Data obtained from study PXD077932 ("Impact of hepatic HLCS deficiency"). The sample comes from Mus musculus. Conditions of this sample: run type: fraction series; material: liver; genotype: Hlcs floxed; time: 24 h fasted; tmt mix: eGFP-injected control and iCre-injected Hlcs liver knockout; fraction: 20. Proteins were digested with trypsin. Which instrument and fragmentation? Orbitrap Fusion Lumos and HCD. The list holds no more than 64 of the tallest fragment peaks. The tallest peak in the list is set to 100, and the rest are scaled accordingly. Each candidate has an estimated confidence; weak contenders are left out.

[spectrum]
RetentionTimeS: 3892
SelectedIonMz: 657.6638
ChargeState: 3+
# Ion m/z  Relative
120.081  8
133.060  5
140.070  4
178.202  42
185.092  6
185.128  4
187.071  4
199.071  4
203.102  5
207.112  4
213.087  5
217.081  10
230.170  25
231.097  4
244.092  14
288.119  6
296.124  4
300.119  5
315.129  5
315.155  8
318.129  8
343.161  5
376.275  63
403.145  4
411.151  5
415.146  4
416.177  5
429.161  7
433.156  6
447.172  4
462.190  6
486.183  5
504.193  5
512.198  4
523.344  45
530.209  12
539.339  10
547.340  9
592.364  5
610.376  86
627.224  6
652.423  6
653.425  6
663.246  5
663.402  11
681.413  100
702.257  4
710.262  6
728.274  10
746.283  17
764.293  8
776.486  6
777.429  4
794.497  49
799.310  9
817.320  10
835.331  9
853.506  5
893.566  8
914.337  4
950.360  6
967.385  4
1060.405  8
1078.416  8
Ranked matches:
1. ETTDTDTADQVIASFK(tmt) (almost certain)
Chemical formula: C81[13C]4H136N19[15N]O33; Error: +0.6 ppm; Intensity explained: 76%; Bonds covered: 12 of 15; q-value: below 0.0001
Explained peaks: 120.081 (immonium F); 185.128 (int(IA)); 187.071 (int(AD)); 199.071 (int(TD-H2O)); 203.102 (a2); 213.087 (b2-H2O); 217.081 (int(TD)); 230.170 (cleaved tag); 231.097 (b2); 244.092 (int(DQ)); 288.119 (int(DTA)); 300.119 (int(TTD-H2O)); 315.129 (int(ADQ)); 318.129 (int(TTD)); 343.161 (int(DQV)); 376.275 (y1); 403.145 (int(DTAD)); 416.177 (int(TADQ)); 429.161 (b4-H2O); 433.156 (int(TDTD)); 447.172 (b4); 523.344 (y2); 530.209 (b5-H2O); 592.364 (y3-H2O); 610.376 (y3); 663.246 (b6); 663.402 (y4-H2O); 681.413 (y4); 746.283 (b7-H2O); 764.293 (b7); 776.486 (y5-H2O); 794.497 (y5); 817.320 (b8-H2O); 835.331 (b8); 893.566 (y6); 950.360 (b9); 1060.405 (b10-H2O); 1078.416 (b10)